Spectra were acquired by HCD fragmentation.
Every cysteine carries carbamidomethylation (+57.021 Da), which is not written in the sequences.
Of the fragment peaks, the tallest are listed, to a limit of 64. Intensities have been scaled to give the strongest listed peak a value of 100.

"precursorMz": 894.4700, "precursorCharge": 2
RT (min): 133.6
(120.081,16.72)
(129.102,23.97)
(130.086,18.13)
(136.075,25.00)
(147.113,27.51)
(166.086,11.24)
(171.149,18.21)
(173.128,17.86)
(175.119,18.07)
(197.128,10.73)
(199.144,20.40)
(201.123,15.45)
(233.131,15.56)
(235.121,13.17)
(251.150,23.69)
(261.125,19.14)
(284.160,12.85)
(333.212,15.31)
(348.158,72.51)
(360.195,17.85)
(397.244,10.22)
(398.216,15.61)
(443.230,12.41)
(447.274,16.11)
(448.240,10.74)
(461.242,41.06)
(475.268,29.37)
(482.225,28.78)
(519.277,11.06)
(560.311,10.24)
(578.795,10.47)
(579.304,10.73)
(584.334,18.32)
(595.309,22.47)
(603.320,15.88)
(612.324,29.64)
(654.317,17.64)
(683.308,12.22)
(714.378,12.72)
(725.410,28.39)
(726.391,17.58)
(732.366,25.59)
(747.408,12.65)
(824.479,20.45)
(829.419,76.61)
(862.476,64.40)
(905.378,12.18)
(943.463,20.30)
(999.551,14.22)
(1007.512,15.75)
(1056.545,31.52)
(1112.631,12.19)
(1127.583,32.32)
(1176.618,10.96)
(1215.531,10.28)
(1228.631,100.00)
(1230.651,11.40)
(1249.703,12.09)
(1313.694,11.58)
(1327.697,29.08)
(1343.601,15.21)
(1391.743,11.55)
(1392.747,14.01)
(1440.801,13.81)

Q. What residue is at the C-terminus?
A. Lysine, i.e. K.

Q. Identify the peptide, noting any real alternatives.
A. SLM[Oxidation]LVTALNPHIGYDK 99%

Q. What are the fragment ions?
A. [(1228.63, "y11"), (829.42, "y7"), (348.16, "b3"), (862.48, "precursor-CH4SO^2+"), (461.24, "b4"), (1127.58, "y10"), (1056.55, "y9"), (1327.70, "y12"), (482.23, "y4"), (147.11, "y1"), (732.37, "y6"), (136.08, "Y immonium"), (129.10, "y1-H2O"), (251.15, "int(HI)"), (595.31, "y5"), (943.46, "y8"), (261.13, "int(LM[Oxidation])"), (130.09, "y1-NH3"), (173.13, "a2"), (360.20, "int(M[Oxidation]LV)"), (233.13, "int(LM[Oxidation]-CO)"), (201.12, "b2"), (235.12, "int(PH)"), (284.16, "b3-CH4SO"), (714.38, "b7-H2O"), (443.23, "b4-H2O"), (1176.62, "b11-NH3"), (560.31, "b5"), (397.24, "b4-CH4SO")]